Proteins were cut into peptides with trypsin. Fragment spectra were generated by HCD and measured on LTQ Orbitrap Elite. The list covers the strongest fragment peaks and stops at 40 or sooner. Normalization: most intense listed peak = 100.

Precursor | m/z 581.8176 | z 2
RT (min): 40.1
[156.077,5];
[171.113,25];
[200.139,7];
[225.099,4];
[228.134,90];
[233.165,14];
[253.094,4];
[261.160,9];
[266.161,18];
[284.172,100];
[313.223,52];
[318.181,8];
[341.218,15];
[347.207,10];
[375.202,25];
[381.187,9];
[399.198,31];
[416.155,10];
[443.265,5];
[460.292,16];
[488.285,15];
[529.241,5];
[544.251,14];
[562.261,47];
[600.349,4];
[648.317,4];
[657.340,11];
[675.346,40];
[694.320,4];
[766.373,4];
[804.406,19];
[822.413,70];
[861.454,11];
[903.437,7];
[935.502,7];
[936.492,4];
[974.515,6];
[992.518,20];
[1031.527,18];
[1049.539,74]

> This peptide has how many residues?
Its length is 10 residues.

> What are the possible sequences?
- IGGLFIYN[Deamidated]HK (0.99)

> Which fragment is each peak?
284.172 is y2, 228.134 is b3, 1049.539 is y9, 822.413 is y6, 313.223 is a4, 562.261 is y4, 675.346 is y5, 399.198 is y3, 171.113 is b2, 375.202 is GGLF internal, 992.518 is y8, 266.161 is y2-H2O, 460.292 is a5, 488.285 is b5, 341.218 is b4, 544.251 is y4-H2O, 233.165 is LF-CO internal, 861.454 is b8-H2O, 416.155 is YN[Deamidated]H internal, 381.187 is y3-H2O, 261.160 is LF internal, 318.181 is GLF internal, 200.139 is a3, 935.502 is y7, 529.241 is IYN[Deamidated]H internal, 225.099 is N[Deamidated]H-CO internal, 253.094 is N[Deamidated]H internal

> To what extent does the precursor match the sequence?
Calculated m/z: 581.8164; error: +2.1 ppm.

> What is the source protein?
AP-2 complex subunit mu (Ap2m1, P84092, Rattus norvegicus), residues 2 to 11.